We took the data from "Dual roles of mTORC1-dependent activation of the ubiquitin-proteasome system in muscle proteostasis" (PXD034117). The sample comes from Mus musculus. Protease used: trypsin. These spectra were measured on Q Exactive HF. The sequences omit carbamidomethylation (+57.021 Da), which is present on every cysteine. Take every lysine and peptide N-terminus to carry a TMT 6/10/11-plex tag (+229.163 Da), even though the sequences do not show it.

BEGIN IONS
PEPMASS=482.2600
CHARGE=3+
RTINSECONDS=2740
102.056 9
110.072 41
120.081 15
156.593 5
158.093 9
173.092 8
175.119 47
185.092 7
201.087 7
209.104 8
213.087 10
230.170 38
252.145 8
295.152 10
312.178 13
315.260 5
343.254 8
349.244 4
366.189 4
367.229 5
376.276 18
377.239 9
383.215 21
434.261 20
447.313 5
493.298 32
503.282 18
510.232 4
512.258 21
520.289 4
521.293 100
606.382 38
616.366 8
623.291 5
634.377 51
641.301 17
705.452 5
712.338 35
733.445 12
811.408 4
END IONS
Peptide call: FGSLVAEEAHR, probability 90%
Mods: only the fixed ones | Chemical formula: C61[13C]4H102N17[15N]O19 | Calculated monoisotopic mass: 1443.7673 Da | Error: -6.3 ppm | Share of listed intensity explained: 89% | Protein's organism: Mus musculus | Order not fixed by the main ion series: none
Labelled peaks: y1 at 175.119; y2 at 312.178; y2 2+ at 156.593; y3 at 383.215; y4 at 512.258; y5 at 641.301; y6 at 712.338; y7 at 811.408; b1 at 377.239; b2 at 434.261; b3 at 521.293; b4 at 634.377; b5 at 733.445; y1-NH3 at 158.093; y2-NH3 at 295.152; y3-NH3 at 366.189; y5-H2O at 623.291; b3-H2O at 503.282; b4-H2O at 616.366; a1 at 349.244; a3 at 493.298; a4 at 606.382; a5 at 705.452; internal AE-CO at 173.092; internal AE at 201.087; internal AH at 209.104; immonium E at 102.056; immonium H at 110.072; immonium F at 120.081; tag ion at 230.170